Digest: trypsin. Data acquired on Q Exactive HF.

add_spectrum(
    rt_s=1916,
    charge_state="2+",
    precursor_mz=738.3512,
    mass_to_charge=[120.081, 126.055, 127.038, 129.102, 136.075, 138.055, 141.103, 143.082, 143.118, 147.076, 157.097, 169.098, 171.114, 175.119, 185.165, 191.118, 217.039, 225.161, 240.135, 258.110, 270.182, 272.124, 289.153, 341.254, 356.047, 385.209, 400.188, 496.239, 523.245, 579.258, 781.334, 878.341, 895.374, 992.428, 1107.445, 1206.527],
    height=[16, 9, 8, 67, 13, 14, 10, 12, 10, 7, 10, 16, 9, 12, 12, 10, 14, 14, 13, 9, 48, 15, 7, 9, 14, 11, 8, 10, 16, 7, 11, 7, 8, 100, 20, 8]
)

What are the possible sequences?
1) VGLVDPNEESSSSR (0.99)

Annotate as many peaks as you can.
129.102 a2
143.118 int(GL-28)
157.097 b2
171.114 int(GL)
175.119 y1
270.182 b3
385.209 int(GLVD)
523.245 y5
781.334 y7
878.341 y8-17
895.374 y8
992.428 y9
1107.445 y10
1206.527 y11

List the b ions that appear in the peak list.
b2 and b3.